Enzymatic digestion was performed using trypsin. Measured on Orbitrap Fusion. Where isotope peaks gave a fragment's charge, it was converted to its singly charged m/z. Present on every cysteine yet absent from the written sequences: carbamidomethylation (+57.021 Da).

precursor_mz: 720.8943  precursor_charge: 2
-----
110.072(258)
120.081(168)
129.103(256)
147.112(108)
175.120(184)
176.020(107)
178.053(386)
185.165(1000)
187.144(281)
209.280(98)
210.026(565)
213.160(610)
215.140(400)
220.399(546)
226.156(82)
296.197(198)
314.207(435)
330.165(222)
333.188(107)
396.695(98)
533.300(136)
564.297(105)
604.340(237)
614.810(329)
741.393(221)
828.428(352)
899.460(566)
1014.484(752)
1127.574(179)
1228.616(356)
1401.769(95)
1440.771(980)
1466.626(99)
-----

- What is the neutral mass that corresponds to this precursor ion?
  1439.774 Da; that is (m/z − 1.00728) times 2.

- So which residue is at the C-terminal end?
  Arginine (R)

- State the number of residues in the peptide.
  14 residues.

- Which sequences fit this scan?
  - IVTLDASHASLASR: confident, 99%

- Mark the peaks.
  y1 +R at 175.120, y3 +AS at 333.188, y5 +SL at 533.300, y6 +A at 604.340, y7 +H at 741.393, y8 +S at 828.428, y9 +A at 899.460, y10 +D at 1014.484, y11 +L at 1127.574, y11^2 at 564.297, y12 +T at 1228.616, y12^2 at 614.810, b2 +IV at 213.160, b3 +T at 314.207, b3-18 at 296.197, a2 at 185.165, precursor at 1440.771, internal TL-28 at 187.144, internal TL at 215.140, internal TLD at 330.165, imm. H at 110.072